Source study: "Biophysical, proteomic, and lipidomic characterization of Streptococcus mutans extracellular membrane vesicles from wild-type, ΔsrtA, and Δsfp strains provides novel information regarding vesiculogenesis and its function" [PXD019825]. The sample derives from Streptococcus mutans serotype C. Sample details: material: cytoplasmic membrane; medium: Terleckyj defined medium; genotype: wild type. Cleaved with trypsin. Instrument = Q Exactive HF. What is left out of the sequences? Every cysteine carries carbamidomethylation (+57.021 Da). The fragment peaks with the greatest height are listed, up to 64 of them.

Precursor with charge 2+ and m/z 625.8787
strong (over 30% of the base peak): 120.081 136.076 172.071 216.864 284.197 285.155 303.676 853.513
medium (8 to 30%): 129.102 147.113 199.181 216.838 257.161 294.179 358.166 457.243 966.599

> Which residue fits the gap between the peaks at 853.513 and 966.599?
For a gap of 113.086, the match is leucine or isoleucine (L/I), with residue mass 113.084.

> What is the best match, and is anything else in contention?
GNIIGLILYFK
Reliability: secure

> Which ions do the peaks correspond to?
| m/z | ion |
|---|---|
| 147.11 | y1 |
| 294.18 | y2 |
| 457.24 | y3 |
| 853.51 | y7 |
| 966.60 | y8 |
| 172.07 | b2 |
| 285.16 | b3 |
| 129.10 | y1-H2O |
| 257.16 | a3 |
| 284.20 | int(IIG) |
| 120.08 | F immonium |
| 136.08 | Y immonium |

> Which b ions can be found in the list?
b2 and b3.

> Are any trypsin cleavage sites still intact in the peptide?
Zero.